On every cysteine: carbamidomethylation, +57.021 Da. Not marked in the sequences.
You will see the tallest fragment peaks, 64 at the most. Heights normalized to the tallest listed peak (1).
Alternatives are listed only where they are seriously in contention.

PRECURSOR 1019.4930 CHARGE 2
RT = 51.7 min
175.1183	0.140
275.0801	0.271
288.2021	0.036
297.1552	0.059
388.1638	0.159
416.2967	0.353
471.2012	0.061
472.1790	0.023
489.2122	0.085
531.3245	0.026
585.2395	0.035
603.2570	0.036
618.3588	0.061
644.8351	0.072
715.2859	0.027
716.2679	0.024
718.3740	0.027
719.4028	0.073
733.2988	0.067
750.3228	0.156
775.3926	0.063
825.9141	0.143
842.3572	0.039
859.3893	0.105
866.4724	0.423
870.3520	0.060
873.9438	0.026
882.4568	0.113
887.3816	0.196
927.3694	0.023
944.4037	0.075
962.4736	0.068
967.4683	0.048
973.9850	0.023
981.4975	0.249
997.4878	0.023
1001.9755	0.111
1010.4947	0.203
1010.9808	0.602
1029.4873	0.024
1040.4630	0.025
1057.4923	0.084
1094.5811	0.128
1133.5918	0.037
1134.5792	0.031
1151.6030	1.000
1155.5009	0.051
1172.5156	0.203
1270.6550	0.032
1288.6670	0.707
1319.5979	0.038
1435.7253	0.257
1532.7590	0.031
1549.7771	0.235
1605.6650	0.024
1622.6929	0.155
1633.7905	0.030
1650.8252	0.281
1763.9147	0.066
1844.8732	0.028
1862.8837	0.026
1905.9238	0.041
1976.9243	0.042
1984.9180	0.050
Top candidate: NCLTNFHGLDFTSDKLR
Confidence in the match: high, 99%
Mods: only the fixed ones
Elemental formula: C88H136N26O28S
Mass error: -1.2 ppm
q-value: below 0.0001
Protein match: Small ribosomal subunit protein eS1 (RPS1, A0A8S8ZXF1)
Species: Sordaria macrospora
Neutral mass: 2036.971 Da
Assignments: 1151.6030 [y10+] | 1288.6670 [y11+] | 1010.9808 [p-NH3++] | 866.4724 [y7+] | 416.2967 [y3+] | 1650.8252 [y14+] | 275.0801 [b2+] | 1435.7253 [y12+] | 981.4975 [y8+] | 1549.7771 [y13+] | 1010.4947 [p-H2O++] | 1172.5156 [b10+] | 887.3816 [b7+] | 388.1638 [b3+] | 750.3228 [b6+] | 1622.6929 [b14+] | 825.9141 [y14++] | 175.1183 [y1+] | 1094.5811 [y9+] | 882.4568 [y15++] | 859.3893 [a7+] | 489.2122 [b4+] | 1057.4923 [b9+] | 944.4037 [b8+] | 719.4028 [y6+] | 644.8351 [y11++] | 962.4736 [y16++] | 733.2988 [b6-NH3+] | 1763.9147 [y15+] | 775.3926 [y13++] | 471.2012 [b4-H2O+] | 618.3588 [y5+] | 870.3520 [b7-NH3+] | 1155.5009 [b10-NH3+] | 1905.9238 [y16-H2O+] | 1319.5979 [b11+] | 1133.5918 [y10-H2O+] | 288.2021 [y2+] | 603.2570 [b5+] | 585.2395 [b5-H2O+] | 1270.6550 [y11-H2O+] | 1134.5792 [y10-NH3+] | 1532.7590 [y13-NH3+] | 1633.7905 [y14-NH3+] | 718.3740 [y12++] | 873.9438 [y15-NH3++] | 531.3245 [y4+] | 1040.4630 [b9-NH3+] | 1605.6650 [b14-NH3+] | 1029.4873 [a9+] | 927.3694 [b8-NH3+]

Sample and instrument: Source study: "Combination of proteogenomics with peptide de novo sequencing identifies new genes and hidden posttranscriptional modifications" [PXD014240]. Organism(s): Sordaria macrospora. Experimental condition: strain: R19027 (wild type); genotype: wild type; genome: PRJNA391581; material: mycelium; time: 7 days; medium: BMM liquid medium; method: trypsin digestion, pH 8. Digested with trypsin.